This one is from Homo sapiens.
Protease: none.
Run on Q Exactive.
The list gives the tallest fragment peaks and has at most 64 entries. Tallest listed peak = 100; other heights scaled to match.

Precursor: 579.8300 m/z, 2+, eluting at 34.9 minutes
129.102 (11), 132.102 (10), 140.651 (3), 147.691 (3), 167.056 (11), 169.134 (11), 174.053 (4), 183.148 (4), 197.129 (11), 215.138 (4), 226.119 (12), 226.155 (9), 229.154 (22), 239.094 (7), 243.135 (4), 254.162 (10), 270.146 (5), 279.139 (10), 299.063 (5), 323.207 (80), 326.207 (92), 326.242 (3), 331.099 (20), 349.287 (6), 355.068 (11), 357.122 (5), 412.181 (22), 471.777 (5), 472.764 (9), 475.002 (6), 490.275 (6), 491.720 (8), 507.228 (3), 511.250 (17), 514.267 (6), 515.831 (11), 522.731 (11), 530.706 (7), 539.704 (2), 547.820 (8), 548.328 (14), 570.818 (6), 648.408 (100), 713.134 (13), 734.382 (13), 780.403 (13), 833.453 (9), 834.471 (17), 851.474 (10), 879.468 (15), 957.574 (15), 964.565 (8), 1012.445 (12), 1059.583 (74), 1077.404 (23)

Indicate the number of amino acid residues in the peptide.
11 residues in total.

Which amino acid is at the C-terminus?
It is leucine or isoleucine (L/I).

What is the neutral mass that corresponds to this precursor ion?
1157.645 Da, found by subtracting 1.00728 from the m/z and multiplying the difference by 2.

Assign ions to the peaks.
mz,ion
132.10,y1+
229.15,y2+
326.21,y3+
648.41,y6+
834.47,y8+
1059.58,y10+
197.13,b2+
511.25,b5+
833.45,b8+
472.76,y9-H2O++
169.13,a2+
226.12,int(PQ)
226.16,int(PK)
323.21,int(PPK)
412.18,int(PQGE)

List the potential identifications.
  VPQGEPPKPPL, 0.99

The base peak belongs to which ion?
m/z 648.408, ion y6+, the last 6 residues (PPKPPL), charge 1+.